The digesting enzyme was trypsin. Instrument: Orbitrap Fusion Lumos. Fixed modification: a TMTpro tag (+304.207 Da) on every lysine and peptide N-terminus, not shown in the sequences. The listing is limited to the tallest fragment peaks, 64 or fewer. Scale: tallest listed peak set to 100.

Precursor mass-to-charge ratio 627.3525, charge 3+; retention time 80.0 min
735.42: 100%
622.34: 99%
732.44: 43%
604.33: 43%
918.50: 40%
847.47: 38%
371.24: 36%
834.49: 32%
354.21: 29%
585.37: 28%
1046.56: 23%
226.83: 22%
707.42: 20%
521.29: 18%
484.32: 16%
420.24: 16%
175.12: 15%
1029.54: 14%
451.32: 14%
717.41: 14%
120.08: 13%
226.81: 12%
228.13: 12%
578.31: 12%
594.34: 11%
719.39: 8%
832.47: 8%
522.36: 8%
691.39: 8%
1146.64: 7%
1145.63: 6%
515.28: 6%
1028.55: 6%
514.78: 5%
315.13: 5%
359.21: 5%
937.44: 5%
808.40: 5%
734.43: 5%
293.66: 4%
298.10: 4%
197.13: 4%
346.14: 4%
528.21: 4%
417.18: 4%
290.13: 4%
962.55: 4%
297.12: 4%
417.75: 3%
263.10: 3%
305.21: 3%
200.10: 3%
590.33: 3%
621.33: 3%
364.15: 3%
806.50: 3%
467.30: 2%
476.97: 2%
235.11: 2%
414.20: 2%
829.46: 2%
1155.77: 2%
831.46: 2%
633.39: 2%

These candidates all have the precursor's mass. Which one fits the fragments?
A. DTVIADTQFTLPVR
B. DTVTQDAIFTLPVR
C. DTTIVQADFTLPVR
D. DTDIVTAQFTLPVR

(C)
The b and y ions that match come to 7 for A, 7 for B, 15 for C and 7 for D.

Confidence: 0.99
Ion assignments: 175.12 -> y1 | 371.24 -> y3 | 484.32 -> y4 | 585.37 -> y5 | 732.44 -> y6 | 847.47 -> y7 | 918.50 -> y8 | 1046.56 -> y9 | 1145.63 -> y10 | 420.24 -> b1 | 521.29 -> b2 | 622.34 -> b3 | 735.42 -> b4 | 834.49 -> b5 | 962.55 -> b6 | 354.21 -> y3-NH3 | 467.30 -> y4-NH3 | 829.46 -> y7-H2O | 1028.55 -> y9-H2O | 1029.54 -> y9-NH3 | 514.78 -> y9-H2O++ | 604.33 -> b3-H2O | 717.41 -> b4-H2O | 594.34 -> a3 | 707.42 -> a4 | 806.50 -> a5 | 197.13 -> int PV | 200.10 -> int QA | 228.13 -> int VQ | 235.11 -> int DF-CO | 263.10 -> int DF | 315.13 -> int QAD | 346.14 -> int DFT-H2O | 364.15 -> int DFT | 414.20 -> int VQAD | 120.08 -> imm(F) | 305.21 -> whole tag | 515.28 -> y9-H2O++ 13C | 1146.64 -> y10 13C